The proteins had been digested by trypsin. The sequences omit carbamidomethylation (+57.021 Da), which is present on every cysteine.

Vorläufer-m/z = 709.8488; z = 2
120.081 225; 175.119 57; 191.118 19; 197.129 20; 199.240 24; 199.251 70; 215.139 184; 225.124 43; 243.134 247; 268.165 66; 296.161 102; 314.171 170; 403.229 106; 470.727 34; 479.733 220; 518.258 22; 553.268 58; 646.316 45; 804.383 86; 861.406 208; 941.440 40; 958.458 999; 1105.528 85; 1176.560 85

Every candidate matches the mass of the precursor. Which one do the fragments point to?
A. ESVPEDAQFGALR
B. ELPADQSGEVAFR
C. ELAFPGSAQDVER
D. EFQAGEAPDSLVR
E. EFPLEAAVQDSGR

C
Matching b and y ions: 1 for A, 3 for B, 13 for C, 1 for D and 1 for E.

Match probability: 99%
Fragment matches: y(1) (175.119), y(3) (403.229), y(4) (518.258), y(5) (646.316), y(7) (804.383), y(8) (861.406), y(9) (958.458), y(9)++ (479.733), y(10) (1105.528), y(10)++ (553.268), y(11) (1176.560), b(2) (243.134), b(3) (314.171), y(9)-NH3 (941.440), y(9)-H2O++ (470.727), b(2)-H2O (225.124), b(3)-H2O (296.161), a(2) (215.139), immonium F (120.081)